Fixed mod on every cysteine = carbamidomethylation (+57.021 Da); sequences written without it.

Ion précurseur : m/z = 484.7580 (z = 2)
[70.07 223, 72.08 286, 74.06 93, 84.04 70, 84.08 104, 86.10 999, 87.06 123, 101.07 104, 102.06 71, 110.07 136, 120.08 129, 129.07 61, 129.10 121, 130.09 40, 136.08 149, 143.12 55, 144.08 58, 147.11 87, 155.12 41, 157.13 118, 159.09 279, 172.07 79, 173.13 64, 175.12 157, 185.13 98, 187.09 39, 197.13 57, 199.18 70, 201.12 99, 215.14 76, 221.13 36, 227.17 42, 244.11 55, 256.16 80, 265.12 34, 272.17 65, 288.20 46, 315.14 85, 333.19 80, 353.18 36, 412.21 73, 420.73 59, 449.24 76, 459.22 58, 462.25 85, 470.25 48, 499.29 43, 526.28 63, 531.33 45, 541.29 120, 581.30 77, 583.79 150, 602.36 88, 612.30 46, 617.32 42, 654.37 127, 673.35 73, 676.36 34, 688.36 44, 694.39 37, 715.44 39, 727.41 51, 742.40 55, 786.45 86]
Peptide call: AGWLAHWK [0.99]
PTMs: none
Elemental formula: C48H65N13O9
Calculated monoisotopic mass: 967.5028 Da
Matched intensity: 41%
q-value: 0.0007
Specificity: one end was not made by the enzyme
Order taken from the database: none
Fragment ions:
[70.07 223 [?], 72.08 286 [?], 74.06 93 [?], 84.04 70 [?], 84.08 104 [immonium K-NH3], 86.10 999 [immonium L/I], 87.06 123 [?], 101.07 104 [a2], 102.06 71 [?], 110.07 136 [immonium H], 120.08 129 [?], 129.07 61 [b2], 129.10 121 [y1-H2O], 130.09 40 [y1-NH3], 136.08 149 [?], 143.12 55 [?], 144.08 58 [?], 147.11 87 [y1], 155.12 41 [?], 157.13 118 [?], 159.09 279 [immonium W], 172.07 79 [?], 173.13 64 [?], 175.12 157 [?], 185.13 98 [?], 187.09 39 [?], 197.13 57 [?], 199.18 70 [?], 201.12 99 [?], 215.14 76 [?], 221.13 36 [?], 227.17 42 [?], 244.11 55 [?], 256.16 80 [?], 265.12 34 [?], 272.17 65 [?], 288.20 46 [?], 315.14 85 [b3], 333.19 80 [y2], 353.18 36 [?], 412.21 73 [y6-NH3 2+], 420.73 59 [y6 2+], 449.24 76 [y7 2+], 459.22 58 [?], 462.25 85 [?], 470.25 48 [y3], 499.29 43 [?], 526.28 63 [?], 531.33 45 [?], 541.29 120 [y4], 581.30 77 [?], 583.79 150 [?], 602.36 88 [?], 612.30 46 [?], 617.32 42 [?], 654.37 127 [y5], 673.35 73 [?], 676.36 34 [?], 688.36 44 [?], 694.39 37 [?], 715.44 39 [?], 727.41 51 [?], 742.40 55 [?], 786.45 86 [?]]

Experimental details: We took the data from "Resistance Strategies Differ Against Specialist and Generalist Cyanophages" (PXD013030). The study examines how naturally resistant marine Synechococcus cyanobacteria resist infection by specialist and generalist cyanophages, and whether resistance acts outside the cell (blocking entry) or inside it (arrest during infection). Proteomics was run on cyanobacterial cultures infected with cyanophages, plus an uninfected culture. The proteins were cleaved with trypsin. Fragmentation: HCD; instrument: Q Exactive.